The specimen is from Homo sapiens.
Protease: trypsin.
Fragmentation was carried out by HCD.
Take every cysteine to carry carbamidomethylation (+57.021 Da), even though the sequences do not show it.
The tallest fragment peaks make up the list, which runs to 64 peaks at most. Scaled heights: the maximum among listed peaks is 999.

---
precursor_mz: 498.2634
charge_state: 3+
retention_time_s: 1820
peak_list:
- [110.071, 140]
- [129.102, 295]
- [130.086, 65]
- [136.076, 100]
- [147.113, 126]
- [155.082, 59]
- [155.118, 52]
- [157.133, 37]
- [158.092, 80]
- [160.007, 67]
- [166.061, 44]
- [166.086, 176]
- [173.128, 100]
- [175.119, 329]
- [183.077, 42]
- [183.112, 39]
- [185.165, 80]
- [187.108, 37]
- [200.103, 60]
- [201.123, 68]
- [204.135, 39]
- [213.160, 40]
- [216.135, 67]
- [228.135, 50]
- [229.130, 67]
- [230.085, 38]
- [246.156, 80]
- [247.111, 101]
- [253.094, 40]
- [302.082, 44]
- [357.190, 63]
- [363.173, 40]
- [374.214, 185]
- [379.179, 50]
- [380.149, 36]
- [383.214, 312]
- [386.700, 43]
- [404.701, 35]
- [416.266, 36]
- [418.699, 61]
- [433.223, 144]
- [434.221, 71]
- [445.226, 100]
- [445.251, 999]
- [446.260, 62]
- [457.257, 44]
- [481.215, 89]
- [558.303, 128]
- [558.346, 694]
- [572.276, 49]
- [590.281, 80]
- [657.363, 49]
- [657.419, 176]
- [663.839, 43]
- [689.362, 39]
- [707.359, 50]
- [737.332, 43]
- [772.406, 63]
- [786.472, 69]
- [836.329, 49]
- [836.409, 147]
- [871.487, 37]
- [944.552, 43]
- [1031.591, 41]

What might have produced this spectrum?
#1 VM[Oxidation]SKSSAEVIAQAR	99%

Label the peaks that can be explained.
y1 +R (175.119), y2 +A (246.156), y3 +Q (374.214), y4 +A (445.251), b2 +VM[Oxidation] (247.111), y1-NH3 (158.092), y2-NH3 (229.130), y3-NH3 (357.190), b2-CH4SO (183.112)

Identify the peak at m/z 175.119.
The peak at m/z 175.119 belongs to y1, i.e. the last residue (R), charge 1+.

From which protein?
Dihydropyrimidinase-related protein 2 (DPYSL2, Q16555), residues 255 to 268.

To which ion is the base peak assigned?
The annotation at m/z 445.251 is y4, which stands for the last 4 residues (AQAR), charge 1+.